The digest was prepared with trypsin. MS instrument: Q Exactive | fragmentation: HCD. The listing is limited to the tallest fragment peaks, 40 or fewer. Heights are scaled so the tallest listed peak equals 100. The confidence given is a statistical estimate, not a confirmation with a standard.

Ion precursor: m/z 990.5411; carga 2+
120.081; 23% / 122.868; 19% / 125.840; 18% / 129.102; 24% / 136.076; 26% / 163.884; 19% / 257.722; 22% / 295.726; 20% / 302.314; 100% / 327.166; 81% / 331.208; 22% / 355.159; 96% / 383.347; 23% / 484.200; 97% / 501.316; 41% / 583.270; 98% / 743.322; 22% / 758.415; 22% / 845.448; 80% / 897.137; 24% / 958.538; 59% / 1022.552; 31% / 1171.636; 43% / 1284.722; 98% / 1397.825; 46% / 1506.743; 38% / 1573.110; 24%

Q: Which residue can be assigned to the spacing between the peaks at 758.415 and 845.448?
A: Gap 87.033: serine (S), residue mass 87.032.

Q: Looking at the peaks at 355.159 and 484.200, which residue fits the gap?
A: Delta = 129.041; match: glutamate (E) (residue mass 129.043).

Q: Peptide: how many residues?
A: 20 amino acid residues.

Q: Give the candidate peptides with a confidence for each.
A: [Gln->pyro-Glu]-QSGVEVILNVISAADAVVGR
Certainty: 99%

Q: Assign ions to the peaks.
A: 327.17 (a4) | 331.21 (y3) | 355.16 (b4) | 484.20 (b5) | 501.32 (y5) | 583.27 (b6) | 758.42 (y8) | 845.45 (y9) | 958.54 (y10) | 1022.55 (b10) | 1171.64 (y12) | 1284.72 (y13) | 1397.83 (y14)